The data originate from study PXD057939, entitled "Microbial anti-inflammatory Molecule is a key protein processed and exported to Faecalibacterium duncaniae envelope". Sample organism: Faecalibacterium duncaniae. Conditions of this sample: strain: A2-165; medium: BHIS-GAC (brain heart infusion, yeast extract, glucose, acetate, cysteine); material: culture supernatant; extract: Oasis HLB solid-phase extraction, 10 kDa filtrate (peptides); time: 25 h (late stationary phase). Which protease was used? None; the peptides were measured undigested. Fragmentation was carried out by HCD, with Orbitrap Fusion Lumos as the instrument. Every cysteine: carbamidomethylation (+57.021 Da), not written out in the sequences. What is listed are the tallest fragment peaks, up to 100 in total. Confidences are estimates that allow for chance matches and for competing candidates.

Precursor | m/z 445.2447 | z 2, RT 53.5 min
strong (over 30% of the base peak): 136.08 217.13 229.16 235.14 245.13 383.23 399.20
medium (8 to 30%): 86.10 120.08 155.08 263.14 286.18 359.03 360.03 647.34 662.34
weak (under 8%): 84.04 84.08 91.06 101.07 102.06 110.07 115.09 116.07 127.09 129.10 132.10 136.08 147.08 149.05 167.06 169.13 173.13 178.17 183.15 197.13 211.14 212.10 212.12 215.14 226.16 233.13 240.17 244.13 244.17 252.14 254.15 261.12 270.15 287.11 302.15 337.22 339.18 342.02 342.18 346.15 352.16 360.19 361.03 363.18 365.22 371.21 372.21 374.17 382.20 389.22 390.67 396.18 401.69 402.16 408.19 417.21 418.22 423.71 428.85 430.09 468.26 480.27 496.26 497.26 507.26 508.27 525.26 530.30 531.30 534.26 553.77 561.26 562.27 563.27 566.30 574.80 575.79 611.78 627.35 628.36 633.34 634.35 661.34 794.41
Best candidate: VYPFPGPI
Probability correct: 99%
Modified residues: none
Molecular formula: C46H64N8O10
Error: +0.3 ppm
Share of listed intensity explained: 65%
Backbone bonds with an ion: 6 of 7
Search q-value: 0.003
Protein match: Beta-casein (CSN2, P02666)
Residues: 74-81
Observed mass: 888.475 Da
Peak annotations:
  86.10 imm L/I
  120.08 imm F
  127.09 internal PG-CO
  132.10 y(1)
  136.08 imm Y
  155.08 internal PG
  211.14 y(2)-H2O
  229.16 y(2)
  233.13 internal YP-CO
  235.14 a(2)
  245.13 b(2)-H2O
  252.14 internal PGP
  261.12 internal YP
  263.14 b(2)
  286.18 y(3)
  302.15 internal FPG
  342.18 b(3)-H2O
  360.19 b(3)
  365.22 y(4)-H2O
  383.23 y(4)
  399.20 internal PFPG
  408.19 internal YPF
  496.26 internal PFPGP
  507.26 b(4)
  530.30 y(5)
  627.35 y(6)
  633.34 a(6)
  661.34 b(6)